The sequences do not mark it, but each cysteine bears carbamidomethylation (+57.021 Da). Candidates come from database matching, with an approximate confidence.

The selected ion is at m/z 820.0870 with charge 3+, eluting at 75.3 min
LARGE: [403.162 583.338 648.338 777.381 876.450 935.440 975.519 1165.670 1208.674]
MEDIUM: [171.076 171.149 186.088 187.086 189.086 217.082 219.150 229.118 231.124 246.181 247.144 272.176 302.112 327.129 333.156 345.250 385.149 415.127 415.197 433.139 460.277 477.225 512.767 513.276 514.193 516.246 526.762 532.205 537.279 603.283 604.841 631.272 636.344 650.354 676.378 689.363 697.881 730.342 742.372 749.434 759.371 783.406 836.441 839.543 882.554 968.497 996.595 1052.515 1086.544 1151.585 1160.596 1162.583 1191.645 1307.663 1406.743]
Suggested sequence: TDWLDGKHVVFGQVVEGMDVVK
ID confidence: very strong
PTMs: none | Theoretical neutral mass: 2457.2362 Da | Precursor mass error: +1.2 ppm | Matched intensity: 56% | Bond coverage: 15 of 21 | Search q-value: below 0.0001 | Observed mass: 2457.239 Da | Residues whose order the peaks leave open: T1-D2, G6-H8, G12-Q13, G17-M18, V21-K22
Fragment annotation: 876.450: y8, 777.381: y7, 403.162: b3, 648.338: y6, 935.440: b8-H2O, 975.519: y9, 217.082: b2, 1160.596: y11, 1307.663: y12, 219.150: int. VF-CO, 631.272: b5, 1052.515: b9, 1406.743: y13, 333.156: int. FGQ, 189.086: a2, 247.144: int. VF, 1151.585: b10, 246.181: y2, 526.762: b9^2, 759.371: y7-H2O, 460.277: y4, 345.250: y3, 477.225: b8^2, 186.088: int. GQ, 516.246: b4, 229.118: int. LD, 385.149: b3-H2O, 433.139: int. EGMD, 302.112: int. DW, 415.197: int. DWL, 742.372: b13^2, 1086.544: y10-NH3

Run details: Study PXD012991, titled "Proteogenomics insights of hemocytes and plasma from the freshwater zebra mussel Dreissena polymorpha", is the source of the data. Organism: Dreissena polymorpha. Enzymatic digestion was performed using trypsin. The instrument in this experiment was Q Exactive.